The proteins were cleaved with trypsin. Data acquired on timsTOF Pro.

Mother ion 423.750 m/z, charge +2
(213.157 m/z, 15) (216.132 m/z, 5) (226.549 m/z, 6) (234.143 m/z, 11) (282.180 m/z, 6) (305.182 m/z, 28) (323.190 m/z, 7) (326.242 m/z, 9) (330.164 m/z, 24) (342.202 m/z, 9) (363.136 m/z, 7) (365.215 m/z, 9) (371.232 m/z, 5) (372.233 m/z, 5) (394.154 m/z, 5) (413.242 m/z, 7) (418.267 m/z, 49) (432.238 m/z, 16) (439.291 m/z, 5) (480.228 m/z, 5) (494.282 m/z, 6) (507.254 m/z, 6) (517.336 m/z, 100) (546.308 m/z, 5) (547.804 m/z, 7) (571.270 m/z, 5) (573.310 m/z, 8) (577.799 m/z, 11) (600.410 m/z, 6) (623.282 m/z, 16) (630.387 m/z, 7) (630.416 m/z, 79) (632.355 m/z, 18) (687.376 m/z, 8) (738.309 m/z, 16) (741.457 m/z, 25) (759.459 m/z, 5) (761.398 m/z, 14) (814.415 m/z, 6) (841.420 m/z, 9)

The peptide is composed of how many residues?
8 amino acid residues.

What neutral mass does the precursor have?
A neutral mass of 845.485 Da follows from (m/z − 1.00728) × 2.

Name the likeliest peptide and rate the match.
SEIVLASK
Certainty: confident
Not ruled out: none

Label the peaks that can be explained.
y2: 234.143
y3: 305.182
y4: 418.267
y5: 517.336
y6: 630.416
y7: 759.459
b3: 330.164
y2-H2O: 216.132
y7-H2O: 741.457
y7-H2O++: 371.232
int. IV: 213.157
int. IVL: 326.242
int. EIV: 342.202

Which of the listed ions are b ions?
b3.